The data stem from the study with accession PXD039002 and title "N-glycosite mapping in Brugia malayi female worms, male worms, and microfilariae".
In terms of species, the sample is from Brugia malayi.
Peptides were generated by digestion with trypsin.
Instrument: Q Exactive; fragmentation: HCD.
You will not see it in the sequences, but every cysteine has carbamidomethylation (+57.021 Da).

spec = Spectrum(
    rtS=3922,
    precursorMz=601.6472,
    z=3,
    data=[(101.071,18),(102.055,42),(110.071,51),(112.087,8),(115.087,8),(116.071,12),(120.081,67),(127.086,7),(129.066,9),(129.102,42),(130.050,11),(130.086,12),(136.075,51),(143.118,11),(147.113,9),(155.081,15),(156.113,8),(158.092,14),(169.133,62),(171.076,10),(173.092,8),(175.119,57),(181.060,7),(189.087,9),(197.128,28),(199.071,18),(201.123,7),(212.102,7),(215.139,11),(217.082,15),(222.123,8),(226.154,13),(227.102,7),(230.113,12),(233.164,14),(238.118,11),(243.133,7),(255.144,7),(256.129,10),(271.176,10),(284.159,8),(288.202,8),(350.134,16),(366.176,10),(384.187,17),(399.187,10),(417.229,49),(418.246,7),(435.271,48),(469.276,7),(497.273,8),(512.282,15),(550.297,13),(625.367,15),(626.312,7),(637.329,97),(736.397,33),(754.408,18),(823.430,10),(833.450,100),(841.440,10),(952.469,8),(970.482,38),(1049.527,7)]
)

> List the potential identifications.
KPGTQLESEPVSDFIR
Confidence: 99%

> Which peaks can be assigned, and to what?
imm Q at 101.071; imm E at 102.055; imm R-NH3 at 112.087; imm F at 120.081; int. PG-CO at 127.086; int. PG at 155.081; y1-NH3 at 158.092; int. PV-CO at 169.133; y1 at 175.119; int. ES-CO at 189.087; int. PV at 197.128; int. ES-H2O at 199.071; int. TQ-H2O at 212.102; int. LE-CO at 215.139; int. ES at 217.082; b2 at 226.154; int. EP at 227.102; int. TQ at 230.113; int. PGT-H2O at 238.118; int. LE at 243.133; int. PGT at 256.129; y2-NH3 at 271.176; int. PVS at 284.159; y2 at 288.202; int. SDF at 350.134; int. PGTQ at 384.187; int. PVSD at 399.187; y7++ at 417.229; y3-NH3 at 418.246; y3 at 435.271; int. PGTQL at 497.273; b5 at 512.282; y4 at 550.297; b6 at 625.367; int. PGTQLE at 626.312; y5 at 637.329; y6 at 736.397; b7 at 754.408; b8-H2O at 823.430; y7 at 833.450; b8 at 841.440; b9-H2O at 952.469; b9 at 970.482; y9 at 1049.527

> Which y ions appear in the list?
y1, y2, y3, y4, y5, y6, y7 and y9.